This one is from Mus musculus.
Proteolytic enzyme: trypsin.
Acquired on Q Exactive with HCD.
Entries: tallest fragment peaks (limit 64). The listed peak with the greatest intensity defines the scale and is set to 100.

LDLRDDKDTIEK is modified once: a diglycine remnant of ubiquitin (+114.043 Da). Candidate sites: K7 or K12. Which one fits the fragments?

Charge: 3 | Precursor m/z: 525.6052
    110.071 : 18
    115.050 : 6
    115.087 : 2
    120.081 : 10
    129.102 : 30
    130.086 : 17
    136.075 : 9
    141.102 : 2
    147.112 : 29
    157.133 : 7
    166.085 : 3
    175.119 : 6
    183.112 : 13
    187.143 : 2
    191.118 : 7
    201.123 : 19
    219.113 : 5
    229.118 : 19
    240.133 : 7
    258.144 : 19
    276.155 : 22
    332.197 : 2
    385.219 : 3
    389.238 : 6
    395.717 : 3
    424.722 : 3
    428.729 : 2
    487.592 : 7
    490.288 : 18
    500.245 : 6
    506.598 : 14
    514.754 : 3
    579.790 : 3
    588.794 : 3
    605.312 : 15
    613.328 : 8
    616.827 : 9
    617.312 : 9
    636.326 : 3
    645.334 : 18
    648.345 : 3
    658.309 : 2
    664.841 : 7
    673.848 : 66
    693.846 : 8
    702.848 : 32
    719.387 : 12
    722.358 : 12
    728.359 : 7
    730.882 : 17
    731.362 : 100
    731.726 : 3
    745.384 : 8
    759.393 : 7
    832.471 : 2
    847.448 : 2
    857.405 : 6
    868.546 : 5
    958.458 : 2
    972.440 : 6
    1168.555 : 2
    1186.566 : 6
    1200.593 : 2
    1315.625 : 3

The peptide is LDLRDDK(gg)DTIEK; the site is K7. Placement on K7 fits y1 at 147.112, y2 at 276.155 and y4 at 490.288; placement on K12 does not.

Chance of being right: 99%
Peak identities: 731.362: y11++, 673.848: y10++, 129.102: y1-H2O, 147.112: y1, 276.155: y2, 258.144: y2-H2O, 229.118: b2, 201.123: a2, 490.288: y4, 130.086: y1-NH3, 605.312: y5, 722.358: y11-H2O++, 613.328: b5, 728.359: b6, 664.841: y10-H2O++, 389.238: y3, 1186.566: b9, 500.245: internal DLRD, 385.219: internal DLR, 847.448: y6, 1168.555: b9-H2O